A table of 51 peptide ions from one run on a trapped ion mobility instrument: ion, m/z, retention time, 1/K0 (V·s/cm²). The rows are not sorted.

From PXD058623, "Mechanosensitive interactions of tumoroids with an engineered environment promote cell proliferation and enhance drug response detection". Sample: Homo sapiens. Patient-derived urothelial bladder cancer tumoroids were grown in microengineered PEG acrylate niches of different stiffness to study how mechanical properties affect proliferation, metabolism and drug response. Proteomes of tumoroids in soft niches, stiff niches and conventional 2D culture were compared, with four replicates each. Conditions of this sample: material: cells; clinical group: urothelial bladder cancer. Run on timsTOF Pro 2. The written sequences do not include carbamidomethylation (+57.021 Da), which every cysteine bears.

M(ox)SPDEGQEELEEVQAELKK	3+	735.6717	30.5	0.938
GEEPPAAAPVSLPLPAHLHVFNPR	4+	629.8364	33.8	0.951
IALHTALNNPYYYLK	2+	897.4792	31.4	1.131
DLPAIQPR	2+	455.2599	20.1	0.782
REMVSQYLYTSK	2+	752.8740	19.4	0.969
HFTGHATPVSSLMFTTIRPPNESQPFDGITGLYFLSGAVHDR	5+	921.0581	42.0	1.137
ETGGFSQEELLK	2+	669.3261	24.9	0.916
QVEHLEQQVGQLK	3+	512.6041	16.1	0.796
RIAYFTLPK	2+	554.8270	26.7	0.890
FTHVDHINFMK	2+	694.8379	19.7	0.956
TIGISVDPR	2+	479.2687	21.0	0.810
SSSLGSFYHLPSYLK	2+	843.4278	32.8	1.095
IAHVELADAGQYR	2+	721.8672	18.4	0.962
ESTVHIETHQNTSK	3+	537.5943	6.4	0.783
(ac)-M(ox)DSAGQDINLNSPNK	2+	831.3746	19.2	1.042
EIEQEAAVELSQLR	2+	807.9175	32.6	1.071
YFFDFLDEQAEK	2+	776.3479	40.4	0.999
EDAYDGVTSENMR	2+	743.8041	15.7	0.937
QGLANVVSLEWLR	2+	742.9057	41.1	0.976
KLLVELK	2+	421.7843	19.2	0.785
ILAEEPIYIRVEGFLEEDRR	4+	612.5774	38.9	0.832
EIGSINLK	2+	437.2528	20.0	0.760
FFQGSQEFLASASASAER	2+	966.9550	31.8	1.133
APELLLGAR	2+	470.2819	26.7	0.801
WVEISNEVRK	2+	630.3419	17.5	0.912
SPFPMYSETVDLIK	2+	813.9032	37.6	1.057
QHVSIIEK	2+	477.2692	9.6	0.785
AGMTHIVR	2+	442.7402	8.5	0.783
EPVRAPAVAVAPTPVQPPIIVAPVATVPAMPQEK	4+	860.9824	37.4	1.091
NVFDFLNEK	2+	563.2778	36.4	0.856
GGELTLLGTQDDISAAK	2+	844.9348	31.2	1.049
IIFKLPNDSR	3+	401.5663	25.6	0.758
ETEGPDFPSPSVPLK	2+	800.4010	29.5	1.019
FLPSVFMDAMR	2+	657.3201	40.0	0.917
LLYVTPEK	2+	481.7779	19.4	0.800
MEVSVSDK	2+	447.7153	11.3	0.757
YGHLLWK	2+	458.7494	20.8	0.765
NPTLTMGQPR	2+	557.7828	15.8	0.863
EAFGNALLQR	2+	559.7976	26.2	0.868
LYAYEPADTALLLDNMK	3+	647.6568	38.8	0.912
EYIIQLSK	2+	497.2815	26.1	0.824
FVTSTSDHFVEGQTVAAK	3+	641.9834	18.6	0.869
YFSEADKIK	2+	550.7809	12.8	0.856
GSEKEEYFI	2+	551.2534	25.8	0.845
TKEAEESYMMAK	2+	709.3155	11.7	0.973
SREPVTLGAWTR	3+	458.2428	22.7	0.756
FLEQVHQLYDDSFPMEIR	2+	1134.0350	36.9	1.238
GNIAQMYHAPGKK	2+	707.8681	11.1	0.967
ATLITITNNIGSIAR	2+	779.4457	35.1	1.002
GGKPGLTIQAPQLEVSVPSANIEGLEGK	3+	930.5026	34.8	0.986
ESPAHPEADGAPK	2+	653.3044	6.1	0.903